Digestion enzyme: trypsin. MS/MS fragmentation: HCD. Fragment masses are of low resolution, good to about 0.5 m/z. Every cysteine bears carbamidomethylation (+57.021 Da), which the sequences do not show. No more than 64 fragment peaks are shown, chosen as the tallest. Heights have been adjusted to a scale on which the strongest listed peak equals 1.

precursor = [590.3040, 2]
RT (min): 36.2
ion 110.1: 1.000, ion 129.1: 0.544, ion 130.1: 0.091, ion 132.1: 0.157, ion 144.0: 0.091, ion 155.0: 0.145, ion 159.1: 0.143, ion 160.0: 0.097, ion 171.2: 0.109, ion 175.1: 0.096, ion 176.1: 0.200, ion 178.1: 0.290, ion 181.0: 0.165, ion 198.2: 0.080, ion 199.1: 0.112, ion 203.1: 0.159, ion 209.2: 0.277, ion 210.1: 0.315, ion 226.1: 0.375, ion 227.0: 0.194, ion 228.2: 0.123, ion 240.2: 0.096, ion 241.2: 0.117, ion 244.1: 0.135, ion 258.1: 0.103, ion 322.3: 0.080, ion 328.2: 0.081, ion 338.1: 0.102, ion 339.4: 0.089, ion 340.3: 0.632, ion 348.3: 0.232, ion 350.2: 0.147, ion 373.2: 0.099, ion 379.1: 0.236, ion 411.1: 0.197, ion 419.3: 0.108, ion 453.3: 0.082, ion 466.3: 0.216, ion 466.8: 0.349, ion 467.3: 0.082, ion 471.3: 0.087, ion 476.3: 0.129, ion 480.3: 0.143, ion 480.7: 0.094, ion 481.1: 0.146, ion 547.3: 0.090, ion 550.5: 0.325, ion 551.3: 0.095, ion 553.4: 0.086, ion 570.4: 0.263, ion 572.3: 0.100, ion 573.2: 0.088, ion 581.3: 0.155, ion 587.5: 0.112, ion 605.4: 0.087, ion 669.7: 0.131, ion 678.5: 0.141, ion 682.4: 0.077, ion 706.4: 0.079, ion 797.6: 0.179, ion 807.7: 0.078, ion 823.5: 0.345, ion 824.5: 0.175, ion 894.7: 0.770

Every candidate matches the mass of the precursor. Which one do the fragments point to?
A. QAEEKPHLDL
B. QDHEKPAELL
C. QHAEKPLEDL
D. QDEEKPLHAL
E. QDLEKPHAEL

Option: D; peptide: QDEEKPLHAL. Per candidate, the matched b and y ions number 3 for A, 2 for B, 3 for C, 10 for D and 3 for E.

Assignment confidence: very strong, 99%
Explained peaks: 132.1 [y_1], 203.1 [y_2], 340.3 [y_3], 453.3 [y_4], 550.5 [y_5], 678.5 [y_6], 807.7 [y_7], 244.1 [b_2], 373.2 [b_3], 322.3 [y_3-H2O], 226.1 [b_2-H2O], 823.5 [b_7-NH3], 581.3 [precursor-H2O²⁺], 110.1 [imm. H], 551.3 [y_5 M+1], 824.5 [b_7-NH3 M+1]